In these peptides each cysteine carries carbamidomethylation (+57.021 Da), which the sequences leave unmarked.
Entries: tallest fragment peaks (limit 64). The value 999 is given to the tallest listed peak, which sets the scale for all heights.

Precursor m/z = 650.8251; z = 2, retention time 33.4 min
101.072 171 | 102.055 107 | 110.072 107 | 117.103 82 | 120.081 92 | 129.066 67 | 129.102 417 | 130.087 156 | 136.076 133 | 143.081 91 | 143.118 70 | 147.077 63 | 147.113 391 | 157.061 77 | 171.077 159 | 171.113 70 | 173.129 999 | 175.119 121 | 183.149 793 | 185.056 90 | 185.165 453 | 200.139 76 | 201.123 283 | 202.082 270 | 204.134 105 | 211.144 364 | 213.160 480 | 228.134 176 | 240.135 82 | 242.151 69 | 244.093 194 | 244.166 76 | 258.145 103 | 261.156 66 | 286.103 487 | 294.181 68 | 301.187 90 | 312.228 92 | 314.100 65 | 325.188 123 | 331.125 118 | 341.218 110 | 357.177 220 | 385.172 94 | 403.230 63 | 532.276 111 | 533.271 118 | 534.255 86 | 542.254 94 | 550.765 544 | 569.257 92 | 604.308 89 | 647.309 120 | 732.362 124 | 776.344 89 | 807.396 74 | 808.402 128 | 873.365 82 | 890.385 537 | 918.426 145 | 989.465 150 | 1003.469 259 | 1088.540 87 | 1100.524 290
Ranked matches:
- TVPLNEDEQQK, high, 99%
Mods: none; Chemical formula: C54H89N15O22; Error: +3.8 ppm; Share of listed intensity explained: 43%; Bonds covered: 7 of 10; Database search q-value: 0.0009; Measured neutral mass: 1299.636 Da; Residues whose order the peaks leave open: T1-V2, E6-D7
Interpreted peaks:
- 101.072: immonium Q
- 102.055: immonium E
- 129.102: y1-H2O
- 130.087: y1-NH3
- 147.113: y1
- 173.129: a2
- 201.123: b2
- 258.145: y2-NH3
- 325.188: internal PLN
- 357.177: internal LNE
- 403.230: y3
- 532.276: y4
- 542.254: y9-NH3²⁺
- 550.765: y9²⁺
- 569.257: internal PLNED
- 776.344: y6
- 873.365: y7-NH3
- 890.385: y7
- 1003.469: y8
- 1100.524: y9

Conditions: The study covers Caenorhabditis elegans and Homo sapiens. The digesting enzyme was trypsin. For these measurements the instrument was Q Exactive HF and fragmentation was done by HCD.